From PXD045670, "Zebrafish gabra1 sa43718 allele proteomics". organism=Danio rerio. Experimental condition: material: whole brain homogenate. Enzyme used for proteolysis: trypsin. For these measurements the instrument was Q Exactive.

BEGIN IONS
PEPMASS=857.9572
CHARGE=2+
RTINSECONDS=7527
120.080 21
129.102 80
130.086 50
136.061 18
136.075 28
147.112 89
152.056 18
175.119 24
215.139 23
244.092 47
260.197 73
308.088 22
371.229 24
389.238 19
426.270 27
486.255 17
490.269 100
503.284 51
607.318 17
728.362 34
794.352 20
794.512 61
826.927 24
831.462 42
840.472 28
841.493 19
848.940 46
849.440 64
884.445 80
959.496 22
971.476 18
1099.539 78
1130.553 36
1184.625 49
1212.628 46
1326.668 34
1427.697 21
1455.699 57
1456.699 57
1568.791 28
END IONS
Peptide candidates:
1. ELIREQDSQINELK (90%)
Chemical formula: C72H123N21O27
Precursor mass error: +5.9 ppm
Share of listed intensity explained: 69%
Backbone bonds with an ion: 7 of 13
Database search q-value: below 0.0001
Source protein: General vesicular transport factor p115 (uso1, Q7ZW40)
Protein's organism: Danio rerio
Measured neutral mass: 1713.900 Da
Annotation: {"147.112": "y1 +K", "260.197": "y2 +L", "389.238": "y3 +E", "503.284": "y4 +N", "831.462": "y7 +SQI", "884.445": "b7", "971.476": "b8 +S", "1099.539": "b9 +Q", "1212.628": "b10 +I", "1326.668": "b11 +N", "1455.699": "b12 +E", "728.362": "b12^2", "1568.791": "b13 +L", "129.102": "y1-18", "130.086": "y1-17", "371.229": "y3-18", "486.255": "y4-17", "215.139": "a2", "1184.625": "a10", "848.940": "p-18^2", "849.440": "p-17^2", "244.092": "QD internal", "1456.699": "b12 iso1"}